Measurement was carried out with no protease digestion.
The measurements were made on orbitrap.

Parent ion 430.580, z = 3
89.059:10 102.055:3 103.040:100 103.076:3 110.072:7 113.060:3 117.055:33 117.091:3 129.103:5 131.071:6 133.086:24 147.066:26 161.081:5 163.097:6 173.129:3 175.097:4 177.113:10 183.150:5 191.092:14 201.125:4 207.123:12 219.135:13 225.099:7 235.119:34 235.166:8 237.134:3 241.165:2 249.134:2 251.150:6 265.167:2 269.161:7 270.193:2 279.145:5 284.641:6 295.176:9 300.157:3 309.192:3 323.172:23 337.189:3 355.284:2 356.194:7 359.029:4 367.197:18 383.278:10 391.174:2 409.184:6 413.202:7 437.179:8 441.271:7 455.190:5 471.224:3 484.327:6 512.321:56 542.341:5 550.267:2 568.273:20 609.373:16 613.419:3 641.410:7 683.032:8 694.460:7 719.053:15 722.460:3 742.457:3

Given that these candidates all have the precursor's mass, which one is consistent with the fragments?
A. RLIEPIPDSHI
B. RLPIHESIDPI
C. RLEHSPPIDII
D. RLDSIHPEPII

Chosen: A (RLIEPIPDSHI). Matched ions (b and y): 10 for A, 2 for B, 1 for C and 1 for D.

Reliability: 99%
Peak annotations:
* 269.161 = y2
* 356.194 = y3
* 471.224 = y4
* 568.273 = y5
* 284.641 = y5(2+)
* 270.193 = b2
* 383.278 = b3
* 512.321 = b4
* 609.373 = b5
* 722.460 = b6
* 251.150 = y2-18
* 550.267 = y5-18
* 355.284 = a3
* 484.327 = a4
* 694.460 = a6
* 413.202 = int. IPDS
* 437.179 = int. PDSH
* 102.055 = immonium E
* 110.072 = immonium H